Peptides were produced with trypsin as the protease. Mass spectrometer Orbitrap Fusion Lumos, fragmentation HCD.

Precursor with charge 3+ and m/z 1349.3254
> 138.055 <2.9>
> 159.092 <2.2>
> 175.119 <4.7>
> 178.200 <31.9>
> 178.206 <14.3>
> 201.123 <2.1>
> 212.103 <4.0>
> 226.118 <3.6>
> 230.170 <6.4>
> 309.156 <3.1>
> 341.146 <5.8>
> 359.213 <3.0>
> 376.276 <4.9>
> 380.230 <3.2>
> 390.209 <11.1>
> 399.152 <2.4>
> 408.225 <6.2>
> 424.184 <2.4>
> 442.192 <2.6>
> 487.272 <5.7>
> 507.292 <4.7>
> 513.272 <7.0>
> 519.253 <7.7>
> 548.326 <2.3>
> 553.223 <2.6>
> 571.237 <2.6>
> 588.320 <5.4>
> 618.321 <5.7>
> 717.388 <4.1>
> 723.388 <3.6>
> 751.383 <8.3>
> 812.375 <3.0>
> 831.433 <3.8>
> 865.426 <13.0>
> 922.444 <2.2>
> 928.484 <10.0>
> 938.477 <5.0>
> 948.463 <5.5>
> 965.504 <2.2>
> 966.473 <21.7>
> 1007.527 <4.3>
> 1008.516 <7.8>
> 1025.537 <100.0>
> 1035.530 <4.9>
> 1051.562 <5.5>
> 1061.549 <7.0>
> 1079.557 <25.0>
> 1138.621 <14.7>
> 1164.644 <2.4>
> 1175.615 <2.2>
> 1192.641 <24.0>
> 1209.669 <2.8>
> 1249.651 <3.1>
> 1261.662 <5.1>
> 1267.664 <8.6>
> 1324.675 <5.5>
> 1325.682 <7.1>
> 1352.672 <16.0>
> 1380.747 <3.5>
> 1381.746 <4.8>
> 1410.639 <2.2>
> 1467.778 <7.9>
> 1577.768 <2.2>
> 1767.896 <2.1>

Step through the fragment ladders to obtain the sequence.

The precursor ion at m/z 1349.3254 carries charge 3+, so its neutral mass is 4044.954 Da.

Here is the y series, read from the C-terminus and starting from water plus a proton (19.018):
y1 175.119: +156.101 = R
y(n) 390.209: +215.090 = possibly N + T, or Q + S
y(n) 519.253: +129.044 = E
y(n) 618.321: +99.068 = V
y(n) 717.388: +99.067 = V
y(n) 831.433: +114.045 = N
y(n) 928.484: +97.051 = P
y(n) 1025.537: +97.053 = P
y(n) 1138.621: +113.084 = L/I
y(n) 1267.664: +129.043 = E
y(n) 1380.747: +113.083 = L/I
y(n) 1467.778: +87.031 = S
y(n) 1767.896: +300.118 = possibly H + Y, or N + W
Between the last y ion and the whole peptide (MH+): 2278.07 = a stretch of undetermined residues

With a proton (1.007) as the starting point, the b ladder from the N-terminus reads:
b1 359.213: +358.206 = E with the terminal +229.16
b2 487.272: +128.059 = Q
b3 588.320: +101.048 = T
b4 751.383: +163.063 = Y
b5 865.426: +114.043 = N
b6 966.473: +101.047 = T
b7 1079.557: +113.084 = L/I
b8 1192.641: +113.084 = L/I
b9 1352.672: +160.031 = C(+57.02)

Between the cleavages of b 1352.672 and y 1767.896, by the precursor mass: 926.40 = a stretch of undetermined residues

Combined: [TMT6plex]-EQTYNTLLC[Carbamidomethyl]<gap 926.40><gap 300.118>SLELPPNVVE<gap 215.090>R. These steps give only the mass of each gap. L is written for L/I.

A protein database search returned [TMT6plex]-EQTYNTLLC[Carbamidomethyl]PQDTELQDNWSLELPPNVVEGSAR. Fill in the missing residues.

The gap of 926.40 is PQDTELQD, calculated 926.398.
The gap of 300.118 is NW, calculated 300.122.
The gap of 215.090 is GSA, calculated 215.091.
Peptide mass: 4044.958 Da (calculated).

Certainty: 0.99
What each peak is: 159.092 imm W | 175.119 y1 | 201.123 int(SL) | 212.103 int(PN) | 226.118 int(PQ) | 230.170 intact tag | 309.156 int(PPN) | 341.146 int(PQD) | 359.213 b1 | 390.209 y4 | 408.225 int(PPNV) | 442.192 int(PQDT) | 487.272 b2 | 507.292 int(PPNVV) | 513.272 y10 2+ | 519.253 y5 | 571.237 int(PQDTE) | 588.320 b3 | 618.321 y6 | 717.388 y7 | 723.388 a4 | 751.383 b4 | 831.433 y8 | 865.426 b5 | 928.484 y9 | 938.477 a6 | 948.463 b6-H2O | 966.473 b6 | 1007.527 y10-H2O | 1008.516 y10-NH3 | 1025.537 y10 | 1051.562 a7 | 1061.549 b7-H2O | 1079.557 b7 | 1138.621 y11 | 1164.644 a8 | 1175.615 b8-NH3 | 1192.641 b8 | 1249.651 y12-H2O | 1267.664 y12 | 1324.675 a9 | 1325.682 a9 iso1 | 1352.672 b9 | 1380.747 y13 | 1381.746 y13 iso1 | 1467.778 y14 | 1767.896 y16